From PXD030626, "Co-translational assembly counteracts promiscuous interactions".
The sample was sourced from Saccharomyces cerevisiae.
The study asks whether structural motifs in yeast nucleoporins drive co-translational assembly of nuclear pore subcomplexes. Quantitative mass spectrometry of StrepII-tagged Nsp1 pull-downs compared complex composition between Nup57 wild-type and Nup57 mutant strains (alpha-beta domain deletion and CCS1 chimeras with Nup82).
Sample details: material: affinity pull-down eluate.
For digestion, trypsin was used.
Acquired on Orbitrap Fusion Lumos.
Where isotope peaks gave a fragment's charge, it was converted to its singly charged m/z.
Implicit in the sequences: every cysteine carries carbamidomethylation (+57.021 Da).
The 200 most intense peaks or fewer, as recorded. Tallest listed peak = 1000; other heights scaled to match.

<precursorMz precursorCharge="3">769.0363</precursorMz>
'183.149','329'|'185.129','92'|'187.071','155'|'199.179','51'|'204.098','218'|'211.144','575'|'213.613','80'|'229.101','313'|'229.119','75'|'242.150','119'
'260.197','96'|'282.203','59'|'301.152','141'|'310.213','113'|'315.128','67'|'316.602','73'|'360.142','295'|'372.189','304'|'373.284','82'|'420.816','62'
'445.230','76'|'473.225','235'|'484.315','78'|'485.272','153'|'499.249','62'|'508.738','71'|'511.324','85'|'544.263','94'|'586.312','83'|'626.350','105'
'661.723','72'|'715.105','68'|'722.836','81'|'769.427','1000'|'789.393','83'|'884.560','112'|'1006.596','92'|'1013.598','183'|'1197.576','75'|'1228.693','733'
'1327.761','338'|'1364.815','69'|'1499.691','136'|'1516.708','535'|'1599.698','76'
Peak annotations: 204.10 y2, 789.39 y7, 301.15 b3, 372.19 b4, 485.27 b5, 1516.71 b14, 187.07 y2-17, 1499.69 b14-17, 315.13 GEQ internal, 360.14 PMM internal, 473.23 LPMM internal, 586.31 PMMIL internal
Proposed peptides:
1. TAQAINDFNNGEQLPMMILAN (probable)
Chemical formula: C98H157N27O33S2 | Theoretical neutral mass: 2304.0879 Da | Mass error: -0.3 ppm | Matched intensity: 30% | Bond coverage: 5 of 20 | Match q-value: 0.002 | Taxon: Saccharomyces cerevisiae | Neutral mass: 2304.087 Da | Specificity: one end was not made by the enzyme | Residues whose order the peaks leave open: T1-Q3, N6-L14, P15-L19, A20-N21